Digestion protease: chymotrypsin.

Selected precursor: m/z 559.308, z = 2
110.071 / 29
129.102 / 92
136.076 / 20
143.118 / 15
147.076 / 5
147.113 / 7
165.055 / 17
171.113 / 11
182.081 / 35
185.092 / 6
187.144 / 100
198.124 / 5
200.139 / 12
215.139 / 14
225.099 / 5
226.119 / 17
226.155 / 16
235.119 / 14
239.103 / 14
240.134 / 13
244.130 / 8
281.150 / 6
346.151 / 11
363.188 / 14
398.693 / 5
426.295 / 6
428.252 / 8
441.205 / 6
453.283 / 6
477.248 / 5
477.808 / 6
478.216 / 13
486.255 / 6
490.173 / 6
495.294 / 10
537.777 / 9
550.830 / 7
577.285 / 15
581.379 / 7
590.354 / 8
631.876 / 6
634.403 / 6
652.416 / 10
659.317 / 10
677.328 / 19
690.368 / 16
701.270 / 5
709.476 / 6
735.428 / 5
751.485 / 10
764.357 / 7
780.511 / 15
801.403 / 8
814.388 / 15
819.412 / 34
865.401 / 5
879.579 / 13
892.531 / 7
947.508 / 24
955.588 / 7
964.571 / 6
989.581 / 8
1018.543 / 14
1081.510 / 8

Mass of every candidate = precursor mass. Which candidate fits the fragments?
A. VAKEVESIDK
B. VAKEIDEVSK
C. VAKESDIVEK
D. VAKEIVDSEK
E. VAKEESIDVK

Candidate D, VAKEIVDSEK. The b and y ion matches total 8 for A, 9 for B, 8 for C, 11 for D and 8 for E.

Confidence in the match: 0.99
Peak annotations: y1-H2O 129.102, a2 143.118, y1 147.113, b2 171.113, y3 363.188, b4 428.252, b9-H2O 2+ 477.248, y4 478.216, b9 2+ 486.255, y5 577.285, y6 690.368, y7-H2O 801.403, y7 819.412, y8 947.508, y9 1018.543